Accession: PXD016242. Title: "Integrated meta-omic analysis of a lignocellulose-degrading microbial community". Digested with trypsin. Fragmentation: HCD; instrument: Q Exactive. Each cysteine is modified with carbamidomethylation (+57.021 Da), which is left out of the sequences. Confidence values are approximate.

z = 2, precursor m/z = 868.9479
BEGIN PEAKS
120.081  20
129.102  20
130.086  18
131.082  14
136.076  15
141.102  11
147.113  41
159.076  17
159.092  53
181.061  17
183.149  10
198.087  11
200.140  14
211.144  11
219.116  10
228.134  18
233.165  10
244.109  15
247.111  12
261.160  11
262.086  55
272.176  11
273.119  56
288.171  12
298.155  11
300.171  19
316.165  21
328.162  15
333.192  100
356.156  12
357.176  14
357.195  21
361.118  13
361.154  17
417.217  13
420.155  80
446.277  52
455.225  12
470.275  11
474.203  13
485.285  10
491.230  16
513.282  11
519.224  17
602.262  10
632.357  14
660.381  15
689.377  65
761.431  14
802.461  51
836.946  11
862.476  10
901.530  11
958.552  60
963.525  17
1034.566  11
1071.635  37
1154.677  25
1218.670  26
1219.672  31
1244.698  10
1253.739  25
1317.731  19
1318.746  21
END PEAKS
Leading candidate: SANM(+15.99)VM(+15.99)LGVIGWLWK [very high]
Modifications: oxidation on M4 and oxidation on M6
Formula: C80H125N19O20S2
Mass error: +1.3 ppm
Explained intensity: 75%
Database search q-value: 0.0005
From protein: Ketoisovalerate oxidoreductase subunit VorA (VOR) (2-oxoisovalerate oxidoreductase alpha chain) (2-oxoisovalerateferredoxin reductase subunit alpha) (COPRO5265_0787, B5Y8N7)
Organism: Coprothermobacter proteolyticus
Annotated peaks:
129.10 → y1-H2O
130.09 → y1-NH3
131.08 → a2
147.11 → y1
159.08 → b2
159.09 → imm W
219.12 → internal M(+15.99)V-CO
244.11 → internal GW
247.11 → internal M(+15.99)V
262.09 → internal NM(+15.99)
272.18 → internal WL-CO
273.12 → b3
300.17 → internal WL
316.17 → y2-NH3
333.19 → y2
356.16 → b4-CH4SO
361.15 → internal NM(+15.99)V
417.22 → internal VM(+15.99)LG
420.16 → b4
446.28 → y3
455.23 → b5-CH4SO
470.28 → internal IGWL
491.23 → a5
519.22 → b5
602.26 → b6-CH4SO
632.36 → y4
689.38 → y5
802.46 → y6
836.95 → precursor-CH4SO^2
901.53 → y7
958.55 → y8
1071.64 → y9
1154.68 → y10-CH4SO
1218.67 → y10
1219.67 → y10+i
1253.74 → y11-CH4SO
1317.73 → y11